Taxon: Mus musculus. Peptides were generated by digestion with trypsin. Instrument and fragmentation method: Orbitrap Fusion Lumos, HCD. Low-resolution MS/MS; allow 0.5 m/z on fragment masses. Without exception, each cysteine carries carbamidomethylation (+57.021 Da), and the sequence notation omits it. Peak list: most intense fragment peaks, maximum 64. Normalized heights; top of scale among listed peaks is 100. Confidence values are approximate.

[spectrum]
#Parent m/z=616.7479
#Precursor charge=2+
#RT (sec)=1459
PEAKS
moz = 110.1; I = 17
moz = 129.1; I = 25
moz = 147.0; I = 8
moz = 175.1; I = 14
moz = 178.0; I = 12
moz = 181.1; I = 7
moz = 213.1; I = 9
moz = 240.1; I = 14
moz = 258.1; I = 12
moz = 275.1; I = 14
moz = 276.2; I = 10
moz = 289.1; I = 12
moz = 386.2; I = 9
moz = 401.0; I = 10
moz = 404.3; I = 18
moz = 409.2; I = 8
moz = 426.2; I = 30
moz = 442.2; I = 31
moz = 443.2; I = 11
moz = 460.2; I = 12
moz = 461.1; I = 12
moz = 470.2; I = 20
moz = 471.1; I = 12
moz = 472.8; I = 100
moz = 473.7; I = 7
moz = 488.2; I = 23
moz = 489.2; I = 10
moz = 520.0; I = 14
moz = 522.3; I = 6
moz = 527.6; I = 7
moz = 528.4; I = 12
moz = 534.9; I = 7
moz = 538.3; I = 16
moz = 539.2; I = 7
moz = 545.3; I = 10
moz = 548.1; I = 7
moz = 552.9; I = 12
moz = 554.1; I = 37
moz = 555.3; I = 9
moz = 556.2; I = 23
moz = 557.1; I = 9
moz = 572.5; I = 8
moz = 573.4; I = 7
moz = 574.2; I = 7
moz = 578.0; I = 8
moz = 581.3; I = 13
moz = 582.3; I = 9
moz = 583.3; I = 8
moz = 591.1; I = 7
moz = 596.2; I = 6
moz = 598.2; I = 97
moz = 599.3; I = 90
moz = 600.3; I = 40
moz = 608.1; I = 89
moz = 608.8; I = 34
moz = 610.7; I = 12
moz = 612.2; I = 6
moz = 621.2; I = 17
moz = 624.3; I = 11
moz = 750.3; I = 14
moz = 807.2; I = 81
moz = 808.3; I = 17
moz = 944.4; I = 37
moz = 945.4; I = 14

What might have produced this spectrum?
CQHGECANTR 0.99

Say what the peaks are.
110.1 [immonium H], 175.1 [y1], 289.1 [b2], 404.3 [y7++], 426.2 [b3], 461.1 [y4], 472.8 [y8++], 608.1 [precursor-H2O++], 612.2 [b5], 621.2 [y5], 750.3 [y6], 807.2 [y7], 808.3 [y7 isotope], 944.4 [y8], 945.4 [y8 isotope]

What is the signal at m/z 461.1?
m/z 461.1 is identified as y4, representing the last 4 residues (ANTR), charge 1+.

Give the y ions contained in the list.
y1, y4, y5, y6, y7 and y8.